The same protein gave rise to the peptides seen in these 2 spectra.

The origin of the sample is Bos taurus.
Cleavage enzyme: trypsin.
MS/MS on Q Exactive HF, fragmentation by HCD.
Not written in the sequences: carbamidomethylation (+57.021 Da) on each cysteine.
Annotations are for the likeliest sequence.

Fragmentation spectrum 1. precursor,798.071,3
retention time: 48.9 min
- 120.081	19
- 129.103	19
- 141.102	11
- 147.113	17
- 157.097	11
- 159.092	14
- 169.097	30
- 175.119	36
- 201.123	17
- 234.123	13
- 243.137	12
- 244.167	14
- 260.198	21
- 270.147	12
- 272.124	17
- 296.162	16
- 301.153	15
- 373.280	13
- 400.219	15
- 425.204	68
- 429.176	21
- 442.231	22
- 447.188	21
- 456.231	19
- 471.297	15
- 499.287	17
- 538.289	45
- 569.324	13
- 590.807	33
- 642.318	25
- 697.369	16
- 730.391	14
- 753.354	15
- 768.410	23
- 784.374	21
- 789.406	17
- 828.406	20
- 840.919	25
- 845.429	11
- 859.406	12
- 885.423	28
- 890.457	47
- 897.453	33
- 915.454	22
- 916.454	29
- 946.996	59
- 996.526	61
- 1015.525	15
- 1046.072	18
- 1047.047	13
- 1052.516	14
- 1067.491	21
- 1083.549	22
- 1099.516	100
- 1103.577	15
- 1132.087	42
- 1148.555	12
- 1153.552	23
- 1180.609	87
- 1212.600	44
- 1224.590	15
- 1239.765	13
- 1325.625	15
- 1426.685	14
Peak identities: y1 at 175.119, y4 at 456.231, y5 at 569.324, y6 at 697.369, y7 at 768.410, y8 at 897.453, y9 at 996.526, y10 at 1083.549, y11 at 1180.609, y11^2 at 590.807, b6 at 642.318, b7 at 828.406, b8 at 885.423, b10 at 1099.516, b11 at 1212.600, int GVD at 272.124, int EAQL at 442.231, immonium W at 159.092
Sequence: RLDGAEWGVDLPSVEAQLGSHR
Confidence: 99%
Probable co-eluting peptide: KGDVVIVLTGWRPGSGFTNTMR (3+, m/z 797.76): b3 at 301.153, b4 at 400.219, b5 at 499.287, y10 at 1067.491

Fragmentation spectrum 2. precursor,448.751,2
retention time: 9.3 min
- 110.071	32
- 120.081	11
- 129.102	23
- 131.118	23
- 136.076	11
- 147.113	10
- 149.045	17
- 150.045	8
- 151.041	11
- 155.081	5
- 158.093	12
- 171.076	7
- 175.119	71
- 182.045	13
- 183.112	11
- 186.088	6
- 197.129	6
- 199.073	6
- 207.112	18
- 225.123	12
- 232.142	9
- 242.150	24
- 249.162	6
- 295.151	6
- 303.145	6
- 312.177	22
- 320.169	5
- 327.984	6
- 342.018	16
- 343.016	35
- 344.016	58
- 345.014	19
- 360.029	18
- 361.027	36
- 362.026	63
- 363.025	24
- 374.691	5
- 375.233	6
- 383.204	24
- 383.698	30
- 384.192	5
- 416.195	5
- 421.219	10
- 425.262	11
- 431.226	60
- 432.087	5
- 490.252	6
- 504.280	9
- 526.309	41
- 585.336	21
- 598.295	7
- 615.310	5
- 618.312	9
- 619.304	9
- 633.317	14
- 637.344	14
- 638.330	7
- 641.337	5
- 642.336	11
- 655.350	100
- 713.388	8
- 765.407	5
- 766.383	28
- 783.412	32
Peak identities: y1 at 175.119, y2 at 312.177, y3 at 425.262, y4 at 526.309, y5 at 655.350, y6 at 783.412, b2 at 242.150, y1-NH3 at 158.093, y2-NH3 at 295.151, y5-H2O at 637.344, y5-NH3 at 638.330, y6-H2O at 765.407, y6-NH3 at 766.383, y6-H2O^2 at 383.204, y6-NH3^2 at 383.698, b2-NH3 at 225.123, immonium H at 110.071
Sequence: LQETLHR
Confidence: 99%

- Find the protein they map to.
  Plectin (PLEC, A0A3Q1MRS3).